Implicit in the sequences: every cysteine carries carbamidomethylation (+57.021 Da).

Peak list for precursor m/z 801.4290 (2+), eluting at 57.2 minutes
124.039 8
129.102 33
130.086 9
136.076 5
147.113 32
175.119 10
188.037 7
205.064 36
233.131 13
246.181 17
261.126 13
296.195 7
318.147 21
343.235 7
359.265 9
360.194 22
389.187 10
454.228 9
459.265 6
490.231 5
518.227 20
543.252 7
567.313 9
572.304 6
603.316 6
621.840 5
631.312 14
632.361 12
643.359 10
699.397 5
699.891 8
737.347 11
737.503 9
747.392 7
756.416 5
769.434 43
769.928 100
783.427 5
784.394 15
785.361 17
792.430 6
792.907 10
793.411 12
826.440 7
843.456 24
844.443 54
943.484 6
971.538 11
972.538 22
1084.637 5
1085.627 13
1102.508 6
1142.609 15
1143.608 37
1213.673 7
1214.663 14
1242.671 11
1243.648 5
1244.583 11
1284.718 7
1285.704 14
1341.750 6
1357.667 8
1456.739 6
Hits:
  GM[+15.9949]IAEIKPNGTDIVK	99%
Mods: oxidation on M2 | Molecular formula: C69H120N18O23S | Mass error: -3.7 ppm | Intensity explained: 37% | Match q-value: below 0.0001 | Neutral mass: 1600.843 Da
Identified fragments: {"147.113": "y1+", "246.181": "y2+", "359.265": "y3+", "632.361": "y6+", "843.456": "y8+", "1084.637": "y10+", "1213.673": "y11+", "1284.718": "y12+", "699.397": "y13++", "205.064": "b2+", "318.147": "b3+", "389.187": "b4+", "518.227": "b5+", "631.312": "b6+", "129.102": "y1-H2O+", "130.086": "y1-NH3+", "454.228": "b5-CH4SO+", "567.313": "b6-CH4SO+", "490.231": "a5+", "603.316": "a6+", "769.434": "p-CH4SO++", "792.430": "p-H2O++"}

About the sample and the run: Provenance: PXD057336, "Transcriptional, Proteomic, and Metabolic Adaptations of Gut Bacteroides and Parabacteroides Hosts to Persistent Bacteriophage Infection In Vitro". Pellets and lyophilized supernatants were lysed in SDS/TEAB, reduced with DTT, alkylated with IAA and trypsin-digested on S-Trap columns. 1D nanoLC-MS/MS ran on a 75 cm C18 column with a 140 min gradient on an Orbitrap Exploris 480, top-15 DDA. Protein cleavage by trypsin. Note that the data were acquired on Orbitrap Exploris 480 with HCD fragmentation.